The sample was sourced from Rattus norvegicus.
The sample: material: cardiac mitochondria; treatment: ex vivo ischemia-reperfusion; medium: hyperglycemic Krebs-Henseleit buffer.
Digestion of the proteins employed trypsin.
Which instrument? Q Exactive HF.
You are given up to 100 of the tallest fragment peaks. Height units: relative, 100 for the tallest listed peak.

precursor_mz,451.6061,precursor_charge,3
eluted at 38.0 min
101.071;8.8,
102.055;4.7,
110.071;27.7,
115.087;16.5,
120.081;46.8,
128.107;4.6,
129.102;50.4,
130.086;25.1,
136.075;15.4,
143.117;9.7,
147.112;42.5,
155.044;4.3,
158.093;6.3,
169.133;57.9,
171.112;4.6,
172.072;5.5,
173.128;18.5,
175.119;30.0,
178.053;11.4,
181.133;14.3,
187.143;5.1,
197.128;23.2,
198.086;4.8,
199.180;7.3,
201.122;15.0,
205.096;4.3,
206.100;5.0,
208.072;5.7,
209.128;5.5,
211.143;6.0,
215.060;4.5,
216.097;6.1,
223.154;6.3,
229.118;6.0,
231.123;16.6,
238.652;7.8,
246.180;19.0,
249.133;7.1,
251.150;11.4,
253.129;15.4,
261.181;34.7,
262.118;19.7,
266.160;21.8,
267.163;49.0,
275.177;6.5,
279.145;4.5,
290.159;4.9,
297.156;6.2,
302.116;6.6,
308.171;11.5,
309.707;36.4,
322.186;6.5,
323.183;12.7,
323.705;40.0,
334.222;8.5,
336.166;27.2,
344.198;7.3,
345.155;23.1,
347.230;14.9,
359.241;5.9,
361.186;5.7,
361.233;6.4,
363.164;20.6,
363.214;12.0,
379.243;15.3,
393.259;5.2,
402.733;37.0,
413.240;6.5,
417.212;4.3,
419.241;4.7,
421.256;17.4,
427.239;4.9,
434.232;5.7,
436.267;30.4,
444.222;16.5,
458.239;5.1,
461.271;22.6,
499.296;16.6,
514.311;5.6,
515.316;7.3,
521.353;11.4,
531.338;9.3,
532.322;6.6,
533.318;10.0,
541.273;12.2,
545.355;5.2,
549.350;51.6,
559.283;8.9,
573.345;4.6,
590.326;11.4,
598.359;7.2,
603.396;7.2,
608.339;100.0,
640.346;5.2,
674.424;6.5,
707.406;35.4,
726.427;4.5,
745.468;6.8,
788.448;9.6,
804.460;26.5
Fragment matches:
147.112	y1 +K
246.180	y2 +V
347.230	y3 +T
461.271	y4 +N
608.339	y5 +F
707.406	y6 +V
804.460	y7 +P
402.733	y7(2+)
266.160	b2 +KH
379.243	b3 +L
436.267	b4 +G
549.350	b5 +L
275.177	b5(2+)
323.705	b6(2+) +P
745.468	b7 +V
129.102	y1-H2O
130.086	y1-NH3
590.326	y5-H2O
249.133	b2-NH3
361.233	b3-H2O
419.241	b4-NH3
531.338	b5-H2O
532.322	b5-NH3
521.353	a5
143.117	internal-LG-CO
169.133	internal-PV-CO
171.112	internal-LG
173.128	internal-TV-CO
197.128	internal-PV
198.086	internal-NT-H2O
201.122	internal-TV
211.143	internal-LP
216.097	internal-NT
223.154	internal-HL-CO
251.150	internal-HL
262.118	internal-FN
308.171	internal-HLG
344.198	internal-PVF
345.155	internal-FNT-H2O
361.186	internal-VFN
363.164	internal-FNT
421.256	internal-HLGL
458.239	internal-PVFN
559.283	internal-PVFNT
110.071	imm(H)
120.081	imm(F)
Proposed peptide: KHLGLPVFNTVK
Confidence in the match: 99%
Chemical formula: C64H105N17O15
Calculated monoisotopic mass: 1351.7976 Da
Mass error: -0.8 ppm
Intensity explained: 63%
Backbone bonds with an ion: 10 of 11
Taxon: Rattus norvegicus
Neutral mass: 1351.796 Da